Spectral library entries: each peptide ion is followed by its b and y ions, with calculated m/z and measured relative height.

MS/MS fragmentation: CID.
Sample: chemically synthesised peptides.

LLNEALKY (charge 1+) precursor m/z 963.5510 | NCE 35
<pre>
310.176|4 = y2
423.260|8 = y3
541.298|48 = b5
654.382|70 = b6
737.383|3 = y6
782.477|100 = b7
</pre>

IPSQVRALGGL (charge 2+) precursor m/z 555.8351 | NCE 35
<pre>
211.144|4 = b2
246.145|4 = y3
343.221|4 = y7++
359.229|1 = y4
376.724|5 = b7++
407.251|2 = y8++
426.235|4 = b4
430.266|2 = y5
433.266|11 = b8++
450.767|2 = y9++
461.777|2 = b9++
490.288|84 = b10++
499.293|100 = y10++
525.303|6 = b5
586.367|9 = y6
681.404|2 = b6
685.436|10 = y7
752.441|4 = b7
813.494|4 = y8
865.525|8 = b8
900.526|19 = y9
922.547|2 = b9
979.568|4 = b10
997.579|8 = y10
</pre>

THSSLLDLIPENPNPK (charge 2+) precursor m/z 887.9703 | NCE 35
<pre>
326.146|3 = b3
413.178|1 = b4
455.261|3 = y4
490.774|2 = b9++
511.287|1 = y9++
526.262|4 = b5
539.301|2 = b10++
569.304|5 = y5
625.343|5 = y11++
639.346|7 = b6
681.885|2 = y12++
698.347|3 = y6
709.370|3 = b13++
725.401|3 = y13++
754.373|13 = b7
766.391|3 = b14++
768.917|4 = y14++
795.400|100 = y7
814.918|11 = b15++
837.446|10 = y15++
867.457|28 = b8
908.484|24 = y8
980.541|78 = b9
1021.568|11 = y9
1077.594|5 = b10
1136.595|16 = y10
1206.636|4 = b11
1249.679|16 = y11
1320.679|4 = b12
1362.763|3 = y12
1449.795|9 = y13
1531.775|6 = b14
1536.827|9 = y14
1628.828|2 = b15
</pre>

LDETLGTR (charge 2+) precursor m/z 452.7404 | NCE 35
<pre>
175.119|12 = y1
229.118|45 = b2
276.167|6 = y2
333.188|89 = y3
338.685|5 = y6++
358.161|21 = b3
396.198|3 = y7++
446.272|61 = y4
459.209|7 = b4
547.320|39 = y5
572.293|36 = b5
629.314|4 = b6
676.362|100 = y6
730.362|3 = b7
791.389|19 = y7
</pre>

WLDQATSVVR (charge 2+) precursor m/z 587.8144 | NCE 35
<pre>
175.119|2 = y1
274.187|6 = y2
300.171|17 = b2
373.256|5 = y3
415.198|7 = b3
438.233|1 = y8++
460.288|15 = y4
494.775|2 = y9++
543.256|7 = b4
561.336|26 = y5
614.293|8 = b5
632.373|20 = y6
715.341|4 = b6
760.431|17 = y7
875.458|100 = y8
901.441|2 = b8
988.542|7 = y9
1000.510|4 = b9
</pre>

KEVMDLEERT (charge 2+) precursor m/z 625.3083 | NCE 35
<pre>
258.145|11 = b2
276.167|13 = y2
302.144|4 = b5++
324.172|2 = y5++
357.213|11 = b3
358.686|6 = b6++
405.209|47 = y3
423.207|6 = b7++
447.205|6 = y7++
487.729|11 = b8++
488.254|25 = b4
496.740|19 = y8++
534.252|77 = y4
561.261|23 = y9++
565.779|92 = b9++
603.281|100 = b5
647.336|64 = y5
716.365|26 = b6
762.363|58 = y6
845.407|36 = b7
893.403|68 = y7
974.450|15 = b8
992.472|100 = y8
1121.514|83 = y9
1130.551|2 = b9
</pre>

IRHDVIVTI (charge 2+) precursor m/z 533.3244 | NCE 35
<pre>
233.150|31 = y2
270.192|2 = b2
311.177|1 = b5++
332.218|5 = y3
367.719|11 = b6++
417.253|43 = b7++
445.302|7 = y4
467.777|100 = b8++
476.782|4 = y8++
522.278|2 = b4
621.347|14 = b5
734.431|29 = b6
796.456|1 = y7
833.499|62 = b7
934.547|2 = b8
</pre>

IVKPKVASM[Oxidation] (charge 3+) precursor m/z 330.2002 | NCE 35
<pre>
166.053|40 = y1
213.160|30 = b2
253.085|15 = y2
283.705|5 = b5++
324.122|75 = y3
341.255|10 = b3
368.758|15 = b7++
388.720|75 = y7++
412.274|50 = b8++
438.307|100 = b4
648.339|15 = y6
</pre>

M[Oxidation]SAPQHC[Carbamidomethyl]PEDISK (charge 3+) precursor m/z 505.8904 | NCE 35
<pre>
234.145|1 = y2
235.075|13 = b2
306.112|7 = b3
334.645|2 = b6++
344.679|4 = y6++
347.229|9 = y3
414.660|7 = b7++
424.695|6 = y7++
462.256|4 = y4
463.186|4 = b8++
493.224|12 = y8++
531.223|1 = b5
557.253|2 = y9++
585.221|6 = b10++
591.298|1 = y5
605.780|100 = y10++
641.298|36 = y11++
668.282|2 = b6
684.814|21 = y12++
688.351|23 = y6
848.382|5 = y7
985.441|2 = y8
</pre>

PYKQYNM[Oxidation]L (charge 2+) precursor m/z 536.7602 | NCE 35
<pre>
259.142|2 = b4++
261.123|28 = b2
279.137|19 = y2
340.674|2 = b5++
389.218|29 = b3
393.180|24 = y3
397.695|4 = b6++
471.213|100 = b7++
488.234|14 = y7++
517.277|22 = b4
556.244|12 = y4
680.340|26 = b5
684.302|15 = y5
794.383|20 = b6
812.397|67 = y6
941.419|4 = b7
975.460|22 = y7
</pre>

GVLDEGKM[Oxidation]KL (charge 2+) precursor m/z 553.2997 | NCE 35
<pre>
260.197|4 = y2
270.181|8 = b3
296.678|1 = y5++
361.199|5 = y6++
385.208|10 = b4
407.232|9 = y3
418.713|15 = y7++
475.255|100 = y8++
487.752|21 = b9++
514.251|7 = b5
524.789|8 = y9++
535.327|39 = y4
571.272|3 = b6
592.349|22 = y5
699.367|7 = b7
721.391|24 = y6
836.418|33 = y7
846.403|17 = b8
949.502|16 = y8
974.498|4 = b9
</pre>